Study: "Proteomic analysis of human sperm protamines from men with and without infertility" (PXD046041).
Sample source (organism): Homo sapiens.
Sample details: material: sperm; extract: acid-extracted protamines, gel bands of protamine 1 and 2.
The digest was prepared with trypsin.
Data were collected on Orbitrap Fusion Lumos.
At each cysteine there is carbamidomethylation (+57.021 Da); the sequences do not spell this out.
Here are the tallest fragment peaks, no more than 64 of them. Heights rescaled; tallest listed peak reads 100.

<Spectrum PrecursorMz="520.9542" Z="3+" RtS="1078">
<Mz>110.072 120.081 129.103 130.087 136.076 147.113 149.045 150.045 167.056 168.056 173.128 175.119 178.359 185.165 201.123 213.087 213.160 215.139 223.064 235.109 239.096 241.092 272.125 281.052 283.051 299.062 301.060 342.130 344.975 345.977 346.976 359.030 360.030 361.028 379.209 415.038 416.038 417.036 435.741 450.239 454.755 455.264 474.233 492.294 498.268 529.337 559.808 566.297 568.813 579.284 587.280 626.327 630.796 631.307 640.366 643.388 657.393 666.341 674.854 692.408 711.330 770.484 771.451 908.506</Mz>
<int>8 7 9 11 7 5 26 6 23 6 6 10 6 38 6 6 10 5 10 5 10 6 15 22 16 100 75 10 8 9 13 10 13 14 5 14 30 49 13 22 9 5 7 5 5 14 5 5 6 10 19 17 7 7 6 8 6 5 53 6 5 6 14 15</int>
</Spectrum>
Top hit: VIPDEVHQNQILR
Match probability: 99%
Could also be: nothing close
Elemental formula: C68H113N21O21; Precursor mass error: -0.8 ppm; Matched intensity: 25%; Bonds covered: 7 of 12; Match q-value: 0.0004; Species: Homo sapiens; Order not shown by the fragments: V1-I2, E5-V6, N9-L12
Annotation: 110.072: imm(H) | 175.119: y1 | 185.165: a2 | 213.160: b2 | 342.130: internal-PDE | 450.239: y11³⁺ | 454.755: y7²⁺ | 559.808: y9-H2O²⁺ | 568.813: y9²⁺ | 626.327: y10²⁺ | 643.388: y5 | 666.341: y11-NH3²⁺ | 674.854: y11²⁺ | 771.451: y6 | 908.506: y7